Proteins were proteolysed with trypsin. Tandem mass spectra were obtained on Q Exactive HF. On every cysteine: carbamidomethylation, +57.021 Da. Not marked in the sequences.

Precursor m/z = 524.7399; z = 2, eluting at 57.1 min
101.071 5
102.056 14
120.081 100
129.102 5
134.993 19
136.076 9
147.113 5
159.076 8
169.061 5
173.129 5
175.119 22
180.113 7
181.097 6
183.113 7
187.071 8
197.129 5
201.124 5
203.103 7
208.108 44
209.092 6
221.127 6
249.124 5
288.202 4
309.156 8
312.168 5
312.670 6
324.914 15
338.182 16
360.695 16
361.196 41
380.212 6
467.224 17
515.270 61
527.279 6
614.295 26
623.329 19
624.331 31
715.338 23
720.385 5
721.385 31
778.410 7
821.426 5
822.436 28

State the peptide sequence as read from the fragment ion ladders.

The neutral mass of the precursor (m/z 524.7399, 2+) is 1047.465 Da.

Series: y; read from: C-terminus; start: water plus a proton (19.018):
y1 175.119: +156.101 = R
y2 338.182: +163.063 = Y
y3 467.224: +129.042 = E
y4 614.295: +147.071 = F
y5 715.338: +101.043 = T
Last y -> MH+ (whole peptide): 333.13 = tentatively F + W, or M(+15.99) + W, order unknown

Putting the steps together: {333.13}TFEYR. This is not a full sequence.

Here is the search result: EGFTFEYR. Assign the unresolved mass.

The gap of 333.13 is EGF, calculated 333.132.
The peptide's calculated mass is 1047.466 Da.

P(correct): 0.99
Explained peaks: y1 = 175.119; y2 = 338.182; y3 = 467.224; y4 = 614.295; y5 = 715.338; b2 = 187.071; b2-H2O = 169.061; a1 = 102.056; a2 = 159.076; imm F = 120.081; imm Y = 136.076